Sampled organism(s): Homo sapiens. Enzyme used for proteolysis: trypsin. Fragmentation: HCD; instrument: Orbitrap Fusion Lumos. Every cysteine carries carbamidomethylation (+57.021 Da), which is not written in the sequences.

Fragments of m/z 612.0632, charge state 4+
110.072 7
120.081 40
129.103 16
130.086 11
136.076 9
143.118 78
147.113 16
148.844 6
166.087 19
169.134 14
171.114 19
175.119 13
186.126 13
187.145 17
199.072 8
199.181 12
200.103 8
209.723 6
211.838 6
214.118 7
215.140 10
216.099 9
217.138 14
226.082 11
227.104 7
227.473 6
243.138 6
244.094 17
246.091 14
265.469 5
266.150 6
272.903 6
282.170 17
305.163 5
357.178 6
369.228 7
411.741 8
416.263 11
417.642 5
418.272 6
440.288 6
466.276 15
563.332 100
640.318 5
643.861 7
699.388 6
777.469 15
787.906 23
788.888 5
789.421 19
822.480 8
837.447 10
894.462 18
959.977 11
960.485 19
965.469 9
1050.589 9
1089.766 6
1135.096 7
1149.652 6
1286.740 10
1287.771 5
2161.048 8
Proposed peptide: GLNELMNVCQHVLDKFEASIK 99%
Mods: only the fixed ones; Precursor error: +1.8 ppm; Observed mass: 2444.224 Da
Peak labels:
147.11 → y1
418.27 → y4
822.48 → y7
411.74 → y7++
1050.59 → y9
1149.65 → y10
643.86 → y11++
787.91 → y13++
837.45 → y14++
894.46 → y15++
959.98 → y16++
640.32 → y16+++
171.11 → b2
129.10 → y1-H2O
130.09 → y1-NH3
699.39 → y12-NH3++
143.12 → a2
357.18 → LNE internal
110.07 → imm H
120.08 → imm F
960.49 → y16++ isotope